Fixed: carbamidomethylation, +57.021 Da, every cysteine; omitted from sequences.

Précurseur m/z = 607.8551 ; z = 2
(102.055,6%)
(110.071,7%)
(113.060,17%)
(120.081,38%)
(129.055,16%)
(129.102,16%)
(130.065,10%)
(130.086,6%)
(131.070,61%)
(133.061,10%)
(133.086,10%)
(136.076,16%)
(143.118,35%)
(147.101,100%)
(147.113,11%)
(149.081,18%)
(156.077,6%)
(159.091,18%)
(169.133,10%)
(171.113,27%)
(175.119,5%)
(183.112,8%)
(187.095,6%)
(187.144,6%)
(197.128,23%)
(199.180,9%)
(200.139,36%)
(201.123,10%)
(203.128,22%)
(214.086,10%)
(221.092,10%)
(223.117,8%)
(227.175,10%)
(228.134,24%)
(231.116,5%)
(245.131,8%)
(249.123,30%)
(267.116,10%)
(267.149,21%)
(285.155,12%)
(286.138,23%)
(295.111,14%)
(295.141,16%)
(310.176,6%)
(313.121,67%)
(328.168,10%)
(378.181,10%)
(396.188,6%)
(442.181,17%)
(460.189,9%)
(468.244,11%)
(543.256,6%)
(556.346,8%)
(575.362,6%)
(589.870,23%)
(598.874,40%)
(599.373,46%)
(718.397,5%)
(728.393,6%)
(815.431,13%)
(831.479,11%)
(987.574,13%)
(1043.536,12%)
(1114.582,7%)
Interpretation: NLGVLIEETVK
Confidence in the match: 0.90
Theoretical neutral mass: 1213.6918 Da; Cleavages seen: 5 of 10; Order not shown by the fragments: N1-L2, I6-V10
Labelled peaks: E immonium (102.055) | y1-H2O (129.102) | y1-NH3 (130.086) | y1 (147.113) | a2 (200.139) | b2 (228.134) | b3 (285.155) | y6 (718.397) | y7 (831.479) | y9 (987.574)
Probably co-isolated: VADLSFLSAYK/2 at m/z 607.33, with b2 (171.113) | b3 (286.138) | y2 (310.176) | y4 (468.244) | y6 (728.393) | y7 (815.431) | y9 (1043.536) | y10 (1114.582)

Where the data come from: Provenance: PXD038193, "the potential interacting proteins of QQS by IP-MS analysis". Sample: Arabidopsis thaliana. Sample details: material: anthers; time: flower stage 12-15; genotype: QQS overexpression (35S:QQS-GFP); extract: anti-GFP immunoprecipitation. Proteolysis was carried out with trypsin. Fragmentation was carried out by HCD, with LTQ as the instrument.